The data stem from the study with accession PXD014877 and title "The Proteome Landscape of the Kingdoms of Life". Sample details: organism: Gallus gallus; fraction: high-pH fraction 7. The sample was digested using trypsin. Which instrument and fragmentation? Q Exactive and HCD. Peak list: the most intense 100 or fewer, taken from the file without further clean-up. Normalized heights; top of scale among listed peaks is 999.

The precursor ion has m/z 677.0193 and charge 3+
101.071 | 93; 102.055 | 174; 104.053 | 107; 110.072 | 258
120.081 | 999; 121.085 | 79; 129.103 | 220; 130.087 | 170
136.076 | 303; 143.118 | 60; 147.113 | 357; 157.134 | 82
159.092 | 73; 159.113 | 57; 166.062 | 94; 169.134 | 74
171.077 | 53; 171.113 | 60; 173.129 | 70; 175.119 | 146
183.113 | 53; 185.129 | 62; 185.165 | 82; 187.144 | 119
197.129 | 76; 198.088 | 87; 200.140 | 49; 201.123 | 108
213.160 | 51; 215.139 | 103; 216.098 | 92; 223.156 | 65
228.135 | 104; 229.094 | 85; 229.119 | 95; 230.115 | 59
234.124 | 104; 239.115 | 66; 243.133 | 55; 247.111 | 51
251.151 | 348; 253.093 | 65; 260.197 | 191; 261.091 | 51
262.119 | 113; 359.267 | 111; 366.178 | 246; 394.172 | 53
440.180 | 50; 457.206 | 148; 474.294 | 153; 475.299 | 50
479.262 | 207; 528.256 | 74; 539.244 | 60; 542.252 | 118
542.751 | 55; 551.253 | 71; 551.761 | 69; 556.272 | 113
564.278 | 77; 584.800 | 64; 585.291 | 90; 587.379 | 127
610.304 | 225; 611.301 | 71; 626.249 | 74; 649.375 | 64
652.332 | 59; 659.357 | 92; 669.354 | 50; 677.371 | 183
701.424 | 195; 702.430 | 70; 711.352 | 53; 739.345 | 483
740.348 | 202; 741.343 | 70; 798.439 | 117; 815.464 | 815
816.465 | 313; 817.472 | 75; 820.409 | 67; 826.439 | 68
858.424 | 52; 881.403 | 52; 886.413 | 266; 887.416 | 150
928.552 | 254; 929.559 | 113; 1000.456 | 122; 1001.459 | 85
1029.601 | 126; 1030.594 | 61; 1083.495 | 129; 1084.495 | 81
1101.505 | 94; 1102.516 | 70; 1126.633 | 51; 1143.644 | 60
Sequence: LHDLMEFNTLNNLDVIK, 99%
Modifications: none; Elemental formula: C90H145N23O28S; Theoretical neutral mass: 2028.0350 Da; Mass error: +0.5 ppm; Explained intensity: 76%; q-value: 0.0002; Species: Gallus gallus
Ions assigned: 102.055 immonium E | 104.053 immonium M | 110.072 immonium H | 120.081 immonium F | 121.085 immonium F isotope | 129.103 y1-H2O+ | 130.087 y1-NH3+ | 147.113 y1+ | 185.165 int VI-CO | 187.144 int TL-CO | 197.129 int TL-H2O | 198.088 int NT-H2O | 200.140 int LN-CO | 201.123 int DL-CO | 213.160 int VI | 215.139 int TL | 216.098 int NT | 223.156 a2+ | 228.135 int LN | 229.094 int NN | 229.119 int DL | 234.124 int FN-CO | 251.151 b2+ | 253.093 int HD | 260.197 y2+ | 261.091 int ME | 262.119 int FN | 359.267 y3+ | 366.178 b3+ | 457.206 int NNLD | 474.294 y4+ | 475.299 y4+ isotope | 479.262 b4+ | 542.252 b9-H2O++ | 542.751 b9-H2O++ isotope | 551.253 b9++ | 587.379 y5+ | 610.304 b5+ | 701.424 y6+ | 702.430 y6+ isotope | 711.352 a6+ | 739.345 b6+ | 740.348 b6+ isotope | 798.439 y7-NH3+ | 815.464 y7+ | 816.465 y7+ isotope | 817.472 y7+ 2nd isotope | 858.424 a7+ | 886.413 b7+ | 887.416 b7+ isotope | 928.552 y8+ | 929.559 y8+ isotope | 1000.456 b8+ | 1001.459 b8+ isotope | 1029.601 y9+ | 1083.495 b9-H2O+ | 1084.495 b9-H2O+ isotope | 1101.505 b9+ | 1102.516 b9+ isotope | 1143.644 y10+